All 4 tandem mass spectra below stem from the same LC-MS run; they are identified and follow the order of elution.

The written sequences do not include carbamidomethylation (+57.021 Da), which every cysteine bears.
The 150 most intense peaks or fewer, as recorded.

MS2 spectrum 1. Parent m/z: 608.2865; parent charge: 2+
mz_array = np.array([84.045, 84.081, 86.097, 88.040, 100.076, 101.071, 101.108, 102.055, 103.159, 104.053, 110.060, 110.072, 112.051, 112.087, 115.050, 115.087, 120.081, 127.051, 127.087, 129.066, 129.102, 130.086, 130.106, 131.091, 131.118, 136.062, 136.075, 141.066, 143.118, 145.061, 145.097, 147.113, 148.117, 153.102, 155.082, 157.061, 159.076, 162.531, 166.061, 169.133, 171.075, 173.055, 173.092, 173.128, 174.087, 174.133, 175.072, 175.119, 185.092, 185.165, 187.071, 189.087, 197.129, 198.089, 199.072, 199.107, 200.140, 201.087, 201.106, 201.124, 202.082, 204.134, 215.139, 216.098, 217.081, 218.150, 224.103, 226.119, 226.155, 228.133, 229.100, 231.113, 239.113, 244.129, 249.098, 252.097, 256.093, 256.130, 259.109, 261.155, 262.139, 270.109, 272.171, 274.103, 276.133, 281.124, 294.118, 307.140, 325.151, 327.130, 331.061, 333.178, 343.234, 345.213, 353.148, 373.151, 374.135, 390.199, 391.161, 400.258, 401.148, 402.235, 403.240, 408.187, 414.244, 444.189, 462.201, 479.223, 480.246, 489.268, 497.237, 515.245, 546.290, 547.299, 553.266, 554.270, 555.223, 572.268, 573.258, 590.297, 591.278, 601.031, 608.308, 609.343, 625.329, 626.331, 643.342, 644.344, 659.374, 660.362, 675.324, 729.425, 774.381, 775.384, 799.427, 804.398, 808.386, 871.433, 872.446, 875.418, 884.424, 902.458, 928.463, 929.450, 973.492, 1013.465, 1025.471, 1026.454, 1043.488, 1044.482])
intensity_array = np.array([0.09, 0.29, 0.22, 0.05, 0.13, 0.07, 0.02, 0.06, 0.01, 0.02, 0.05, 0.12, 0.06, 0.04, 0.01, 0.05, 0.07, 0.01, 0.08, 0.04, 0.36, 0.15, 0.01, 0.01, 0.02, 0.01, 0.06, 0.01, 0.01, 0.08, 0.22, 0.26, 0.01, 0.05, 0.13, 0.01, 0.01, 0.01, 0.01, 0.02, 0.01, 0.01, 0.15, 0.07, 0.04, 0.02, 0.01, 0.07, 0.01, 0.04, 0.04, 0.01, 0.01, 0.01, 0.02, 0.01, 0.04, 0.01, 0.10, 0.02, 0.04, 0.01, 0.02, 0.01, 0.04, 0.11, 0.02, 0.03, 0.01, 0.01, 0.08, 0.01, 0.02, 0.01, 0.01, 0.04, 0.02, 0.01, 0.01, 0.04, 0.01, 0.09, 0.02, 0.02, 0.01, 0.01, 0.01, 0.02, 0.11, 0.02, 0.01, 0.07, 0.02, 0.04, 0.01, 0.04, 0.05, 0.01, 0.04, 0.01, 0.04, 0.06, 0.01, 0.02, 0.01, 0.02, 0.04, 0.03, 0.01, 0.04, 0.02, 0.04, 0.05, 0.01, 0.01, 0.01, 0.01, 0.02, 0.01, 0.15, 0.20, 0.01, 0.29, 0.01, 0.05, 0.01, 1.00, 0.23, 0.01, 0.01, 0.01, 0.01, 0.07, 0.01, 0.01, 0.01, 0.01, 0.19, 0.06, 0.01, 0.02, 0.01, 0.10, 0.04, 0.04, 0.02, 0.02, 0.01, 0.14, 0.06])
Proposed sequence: ATN(+0.98)GPMPGSGPTK [confident, 99%]
Mass error: -1.4 ppm; Bonds covered: 10 of 12; Observed mass: 1214.558 Da
Labelled peaks:
* 147.113 = y1
* 345.213 = y3
* 402.235 = y4
* 489.268 = y5
* 546.290 = y6
* 643.342 = y7
* 774.381 = y8
* 871.433 = y9
* 928.463 = y10
* 1043.488 = y11
* 173.092 = b2
* 129.102 = y1-H2O
* 130.086 = y1-NH3
* 625.329 = y7-H2O
* 1025.471 = y11-H2O
* 1026.454 = y11-NH3
* 155.082 = b2-H2O
* 270.109 = b3-H2O
* 327.130 = b4-H2O
* 555.223 = b6-H2O
* 145.097 = a2
* 127.051 = int. GS-H2O
* 145.061 = int. GS
* 173.055 = int. N(+0.98)G
* 189.087 = int. TN(+0.98)-CO
* 199.072 = int. TN(+0.98)-H2O
* 199.107 = int. PT
* 201.106 = int. PM-CO
* 202.082 = int. GSG
* 217.081 = int. TN(+0.98)
* 229.100 = int. PM
* 256.093 = int. TN(+0.98)G-H2O
* 256.130 = int. GPT
* 274.103 = int. TN(+0.98)G
* 401.148 = int. N(+0.98)GPM
* 497.237 = int. PGSGPT
* 84.081 = immonium K-NH3
* 101.108 = immonium K
* 104.053 = immonium M
* 130.106 = y1-H2O iso1
* 131.091 = y1-NH3 iso1
* 148.117 = y1 iso1
* 403.240 = y4 iso1
* 626.331 = y7-H2O iso1
* 644.344 = y7 iso1
* 775.384 = y8 iso1
* 1044.482 = y11 iso1

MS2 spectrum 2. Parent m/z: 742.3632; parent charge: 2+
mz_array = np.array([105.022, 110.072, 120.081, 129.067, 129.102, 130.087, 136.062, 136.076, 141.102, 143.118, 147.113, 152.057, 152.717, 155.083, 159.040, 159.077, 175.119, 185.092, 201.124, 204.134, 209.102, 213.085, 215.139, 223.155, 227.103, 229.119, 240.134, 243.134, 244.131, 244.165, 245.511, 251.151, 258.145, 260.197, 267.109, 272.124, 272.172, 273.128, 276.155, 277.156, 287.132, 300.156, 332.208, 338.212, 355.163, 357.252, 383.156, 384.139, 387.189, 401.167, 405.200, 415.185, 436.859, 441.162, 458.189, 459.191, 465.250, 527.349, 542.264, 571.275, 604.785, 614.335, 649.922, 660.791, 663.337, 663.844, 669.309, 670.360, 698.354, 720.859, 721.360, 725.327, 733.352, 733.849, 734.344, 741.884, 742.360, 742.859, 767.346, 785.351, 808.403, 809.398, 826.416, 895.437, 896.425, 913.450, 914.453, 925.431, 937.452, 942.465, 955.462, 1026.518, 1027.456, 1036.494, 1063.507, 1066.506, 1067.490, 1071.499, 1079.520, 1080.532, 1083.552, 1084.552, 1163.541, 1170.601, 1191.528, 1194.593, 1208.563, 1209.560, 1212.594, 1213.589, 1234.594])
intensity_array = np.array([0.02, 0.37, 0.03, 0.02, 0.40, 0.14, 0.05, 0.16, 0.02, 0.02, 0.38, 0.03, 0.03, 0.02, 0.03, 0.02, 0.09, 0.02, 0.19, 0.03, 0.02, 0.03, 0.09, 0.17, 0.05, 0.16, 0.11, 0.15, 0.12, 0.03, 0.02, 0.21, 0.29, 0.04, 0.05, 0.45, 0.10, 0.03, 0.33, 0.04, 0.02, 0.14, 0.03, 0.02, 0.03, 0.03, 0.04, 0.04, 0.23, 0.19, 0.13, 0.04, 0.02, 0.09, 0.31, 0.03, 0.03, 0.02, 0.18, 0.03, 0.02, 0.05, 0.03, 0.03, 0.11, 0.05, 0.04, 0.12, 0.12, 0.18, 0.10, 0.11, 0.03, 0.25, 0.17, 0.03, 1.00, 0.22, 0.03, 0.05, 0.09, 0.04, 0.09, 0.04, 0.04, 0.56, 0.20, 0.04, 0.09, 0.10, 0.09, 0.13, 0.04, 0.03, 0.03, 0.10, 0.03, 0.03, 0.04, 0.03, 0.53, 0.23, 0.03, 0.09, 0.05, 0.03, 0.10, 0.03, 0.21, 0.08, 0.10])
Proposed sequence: (+43.01)-DLEGLSQRHEEK [confident, 99%]
Mass error: +3.7 ppm; Bonds covered: 11 of 11; Observed mass: 1482.712 Da
Labelled peaks:
* 147.113 = y1
* 276.155 = y2
* 405.200 = y3
* 542.264 = y4
* 698.354 = y5
* 826.416 = y6
* 913.450 = y7
* 1083.552 = y9
* 1212.594 = y10
* 663.337 = y11²⁺
* 159.040 = b1
* 272.124 = b2
* 401.167 = b3
* 458.189 = b4
* 571.275 = b5
* 942.465 = b8
* 1079.520 = b9
* 1208.563 = b10
* 604.785 = b10²⁺
* 669.309 = b11²⁺
* 129.102 = y1-H2O
* 130.087 = y1-NH3
* 258.145 = y2-H2O
* 387.189 = y3-H2O
* 808.403 = y6-H2O
* 895.437 = y7-H2O
* 896.425 = y7-NH3
* 1194.593 = y10-H2O
* 383.156 = b3-H2O
* 925.431 = b8-NH3
* 1191.528 = b10-NH3
* 660.791 = b11-NH3²⁺
* 244.131 = a2
* 733.352 = precursor-H2O²⁺
* 733.849 = precursor-NH3²⁺
* 742.360 = precursor²⁺
* 201.124 = int. LS
* 215.139 = int. LE-CO
* 243.134 = int. LE
* 267.109 = int. HE
* 300.156 = int. LEG
* 110.072 = immonium H
* 273.128 = b2 iso1
* 277.156 = y2 iso1
* 459.191 = b4 iso1
* 663.844 = y11²⁺ iso1
* 742.859 = precursor²⁺ iso1
* 914.453 = y7 iso1
* 1080.532 = b9 iso1
* 1084.552 = y9 iso1
* 1209.560 = b10 iso1
* 1213.589 = y10 iso1

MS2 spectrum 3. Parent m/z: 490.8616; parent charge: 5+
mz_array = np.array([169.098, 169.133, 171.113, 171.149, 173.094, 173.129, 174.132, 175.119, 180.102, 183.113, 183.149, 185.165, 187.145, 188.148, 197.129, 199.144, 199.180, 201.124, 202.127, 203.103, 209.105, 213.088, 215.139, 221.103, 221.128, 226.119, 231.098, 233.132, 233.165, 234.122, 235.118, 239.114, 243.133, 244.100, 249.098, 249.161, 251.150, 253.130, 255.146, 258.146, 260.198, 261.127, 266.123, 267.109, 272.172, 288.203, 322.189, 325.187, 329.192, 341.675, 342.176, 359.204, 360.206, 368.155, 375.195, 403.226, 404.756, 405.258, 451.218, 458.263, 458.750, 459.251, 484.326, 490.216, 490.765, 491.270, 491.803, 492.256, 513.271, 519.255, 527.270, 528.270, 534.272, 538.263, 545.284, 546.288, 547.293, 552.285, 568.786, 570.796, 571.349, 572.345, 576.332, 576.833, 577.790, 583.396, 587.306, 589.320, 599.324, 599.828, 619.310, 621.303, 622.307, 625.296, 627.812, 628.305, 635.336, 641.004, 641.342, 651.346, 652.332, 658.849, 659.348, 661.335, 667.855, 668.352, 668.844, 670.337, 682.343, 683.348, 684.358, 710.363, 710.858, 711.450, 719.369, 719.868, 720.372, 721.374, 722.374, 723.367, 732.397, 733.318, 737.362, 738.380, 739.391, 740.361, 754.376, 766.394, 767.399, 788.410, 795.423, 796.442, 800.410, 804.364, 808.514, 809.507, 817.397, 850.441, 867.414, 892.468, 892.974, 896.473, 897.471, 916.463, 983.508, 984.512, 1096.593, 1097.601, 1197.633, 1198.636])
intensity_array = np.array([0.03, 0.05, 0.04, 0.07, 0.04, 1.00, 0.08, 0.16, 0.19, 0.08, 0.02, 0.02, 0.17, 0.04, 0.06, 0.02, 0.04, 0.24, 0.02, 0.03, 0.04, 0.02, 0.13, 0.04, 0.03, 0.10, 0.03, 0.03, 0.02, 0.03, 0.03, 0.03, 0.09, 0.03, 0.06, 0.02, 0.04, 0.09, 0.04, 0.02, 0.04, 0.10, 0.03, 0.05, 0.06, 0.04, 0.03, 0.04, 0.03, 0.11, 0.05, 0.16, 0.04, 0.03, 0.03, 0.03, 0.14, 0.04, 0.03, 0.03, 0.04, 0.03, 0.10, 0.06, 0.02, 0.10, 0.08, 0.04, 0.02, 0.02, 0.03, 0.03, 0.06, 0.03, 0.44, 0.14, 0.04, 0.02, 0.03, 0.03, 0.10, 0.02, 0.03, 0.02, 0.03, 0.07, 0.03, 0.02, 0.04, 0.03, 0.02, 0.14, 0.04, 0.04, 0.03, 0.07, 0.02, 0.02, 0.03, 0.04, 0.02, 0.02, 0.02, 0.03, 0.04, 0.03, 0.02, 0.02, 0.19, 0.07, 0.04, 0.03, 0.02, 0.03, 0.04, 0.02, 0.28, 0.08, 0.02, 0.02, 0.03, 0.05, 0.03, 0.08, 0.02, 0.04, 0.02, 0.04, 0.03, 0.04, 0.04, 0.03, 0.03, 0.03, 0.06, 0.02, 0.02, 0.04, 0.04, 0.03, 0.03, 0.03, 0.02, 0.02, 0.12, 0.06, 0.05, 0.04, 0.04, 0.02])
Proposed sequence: TVVTEHALHQHTISTLHWSPR [confident, 99%]
Mass error: +4.1 ppm; Bonds covered: 16 of 20; Observed mass: 2449.272 Da
Labelled peaks:
* 175.119 = y1
* 272.172 = y2
* 359.204 = y3
* 545.284 = y4
* 682.343 = y5
* 341.675 = y5²⁺
* 795.423 = y6
* 896.473 = y7
* 983.508 = y8
* 1096.593 = y9
* 1197.633 = y10
* 599.324 = y10²⁺
* 667.855 = y11²⁺
* 800.410 = y13²⁺
* 892.468 = y15²⁺
* 641.004 = y16³⁺
* 201.124 = b2
* 738.380 = b7
* 255.146 = y2-NH3
* 527.270 = y4-H2O
* 658.849 = y11-H2O²⁺
* 723.367 = y12-NH3²⁺
* 183.113 = b2-H2O
* 720.372 = b7-H2O
* 668.844 = b12-H2O²⁺
* 173.129 = a2
* 171.149 = int. VV-CO
* 187.145 = int. TI-CO
* 197.129 = int. TI-H2O
* 199.144 = int. VV
* 203.103 = int. TE-CO
* 209.105 = int. HA
* 213.088 = int. TE-H2O
* 215.139 = int. TI
* 221.103 = int. HT-H2O
* 231.098 = int. TE
* 239.114 = int. HT
* 249.098 = int. EH-H2O
* 251.150 = int. LH
* 266.123 = int. HQ
* 267.109 = int. EH
* 322.189 = int. HAL
* 368.155 = int. TEH
* 174.132 = a2 iso1
* 188.148 = int. TI-CO iso1
* 202.127 = b2 iso1
* 342.176 = y5²⁺ iso1
* 360.206 = y3 iso1
* 546.288 = y4 iso1
* 547.293 = y4 iso2
* 599.828 = y10²⁺ iso1
* 641.342 = y16³⁺ iso1
* 659.348 = y11-H2O²⁺ iso1
* 668.352 = y11²⁺ iso1
* 683.348 = y5 iso1
* 684.358 = y5 iso2
* 721.374 = b7-H2O iso1
* 722.374 = b7-H2O iso2
* 892.974 = y15²⁺ iso1
* 897.471 = y7 iso1
* 984.512 = y8 iso1
* 1097.601 = y9 iso1
* 1198.636 = y10 iso1

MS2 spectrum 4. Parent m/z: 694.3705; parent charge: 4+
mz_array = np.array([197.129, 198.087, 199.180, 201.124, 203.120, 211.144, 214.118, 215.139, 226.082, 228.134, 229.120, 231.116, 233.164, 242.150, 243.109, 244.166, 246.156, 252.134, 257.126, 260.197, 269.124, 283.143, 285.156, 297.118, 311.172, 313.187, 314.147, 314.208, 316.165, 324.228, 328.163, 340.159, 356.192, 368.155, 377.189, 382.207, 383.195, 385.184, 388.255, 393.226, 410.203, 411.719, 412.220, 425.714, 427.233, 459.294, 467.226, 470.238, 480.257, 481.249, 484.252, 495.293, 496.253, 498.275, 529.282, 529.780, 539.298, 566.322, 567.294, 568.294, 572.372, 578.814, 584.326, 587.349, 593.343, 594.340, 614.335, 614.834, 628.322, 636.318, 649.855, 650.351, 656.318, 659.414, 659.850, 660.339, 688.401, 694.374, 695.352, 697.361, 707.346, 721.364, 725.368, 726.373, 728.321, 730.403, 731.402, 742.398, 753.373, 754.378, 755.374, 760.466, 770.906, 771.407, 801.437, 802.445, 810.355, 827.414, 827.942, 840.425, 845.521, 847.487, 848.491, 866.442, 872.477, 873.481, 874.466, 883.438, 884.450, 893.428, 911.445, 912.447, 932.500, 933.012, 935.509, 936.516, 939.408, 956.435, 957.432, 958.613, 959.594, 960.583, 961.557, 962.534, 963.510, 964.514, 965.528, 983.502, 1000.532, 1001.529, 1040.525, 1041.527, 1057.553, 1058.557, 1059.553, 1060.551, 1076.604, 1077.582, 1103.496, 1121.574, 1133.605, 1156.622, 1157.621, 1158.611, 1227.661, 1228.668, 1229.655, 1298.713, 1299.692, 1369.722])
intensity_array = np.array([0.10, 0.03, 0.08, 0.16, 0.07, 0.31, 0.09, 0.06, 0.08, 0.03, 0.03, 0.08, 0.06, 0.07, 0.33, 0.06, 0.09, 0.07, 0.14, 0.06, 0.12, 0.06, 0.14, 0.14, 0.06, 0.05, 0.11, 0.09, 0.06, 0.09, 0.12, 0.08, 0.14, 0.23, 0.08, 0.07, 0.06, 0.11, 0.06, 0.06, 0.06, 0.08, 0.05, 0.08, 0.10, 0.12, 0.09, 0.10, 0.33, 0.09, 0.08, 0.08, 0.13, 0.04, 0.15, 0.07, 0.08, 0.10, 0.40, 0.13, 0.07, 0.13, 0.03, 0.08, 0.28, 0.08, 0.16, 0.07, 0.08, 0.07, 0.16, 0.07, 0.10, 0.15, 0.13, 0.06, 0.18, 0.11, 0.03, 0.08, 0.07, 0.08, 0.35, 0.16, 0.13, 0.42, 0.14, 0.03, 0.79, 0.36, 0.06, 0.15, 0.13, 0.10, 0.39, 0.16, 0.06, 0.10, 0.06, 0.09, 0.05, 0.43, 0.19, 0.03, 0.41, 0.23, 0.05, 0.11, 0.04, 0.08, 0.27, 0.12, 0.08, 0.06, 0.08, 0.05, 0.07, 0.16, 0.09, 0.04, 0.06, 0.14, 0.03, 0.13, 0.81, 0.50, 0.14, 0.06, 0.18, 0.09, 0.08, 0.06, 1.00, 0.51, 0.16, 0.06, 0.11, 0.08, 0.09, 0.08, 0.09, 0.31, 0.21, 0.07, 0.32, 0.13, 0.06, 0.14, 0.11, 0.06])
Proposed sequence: SAPPGPFAWPLIGNAAAVGQAAHLSFAR [confident, 99%]
Mass error: +2.8 ppm; Bonds covered: 19 of 27; Observed mass: 2773.453 Da
Labelled peaks:
* 246.156 = y2
* 393.226 = y3
* 480.257 = y4
* 593.343 = y5
* 730.403 = y6
* 801.437 = y7
* 872.477 = y8
* 1000.532 = y9
* 1057.553 = y10
* 529.282 = y10²⁺
* 1156.622 = y11
* 578.814 = y11²⁺
* 1227.661 = y12
* 614.335 = y12²⁺
* 1298.713 = y13
* 649.855 = y13²⁺
* 1369.722 = y14
* 742.398 = y15²⁺
* 770.906 = y16²⁺
* 410.203 = b5
* 725.368 = b8
* 911.445 = b9
* 1121.574 = b11
* 983.502 = y9-NH3
* 1040.525 = y10-NH3
* 1299.692 = y26-H2O²⁺
* 636.318 = b7-H2O
* 707.346 = b8-H2O
* 893.428 = b9-H2O
* 228.134 = a3
* 382.207 = a5
* 694.374 = precursor⁴⁺
* 214.118 = int. AAA
* 242.150 = int. AAV
* 243.109 = int. GNA
* 252.134 = int. PPG
* 257.126 = int. NAA
* 285.156 = int. IGN
* 313.187 = int. AAAV
* 314.147 = int. GNAA
* 316.165 = int. PFA
* 324.228 = int. PLI
* 328.163 = int. NAAA
* 356.192 = int. IGNA
* 470.238 = int. PGPFA
* 495.293 = int. PLIGN
* 496.253 = int. PPGPF
* 567.294 = int. PPGPFA
* 656.318 = int. PGPFAW
* 529.780 = y10²⁺ iso1
* 568.294 = int. PPGPFA iso1
* 614.834 = y12²⁺ iso1
* 650.351 = y13²⁺ iso1
* 726.373 = b8 iso1
* 731.402 = y6 iso1
* 771.407 = y16²⁺ iso1
* 802.445 = y7 iso1
* 873.481 = y8 iso1
* 912.447 = b9 iso1
* 1001.529 = y9 iso1
* 1041.527 = y10-NH3 iso1
* 1058.557 = y10 iso1
* 1059.553 = y10 iso2
* 1060.551 = y10 iso3
* 1157.621 = y11 iso1
* 1228.668 = y12 iso1

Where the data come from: The sample under study is from Homo sapiens. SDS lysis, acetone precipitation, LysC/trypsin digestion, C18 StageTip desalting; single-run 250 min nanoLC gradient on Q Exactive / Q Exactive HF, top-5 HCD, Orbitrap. Experimental condition: material: cell line; strain: COV318. Cleavage enzyme: trypsin. These are HCD spectra.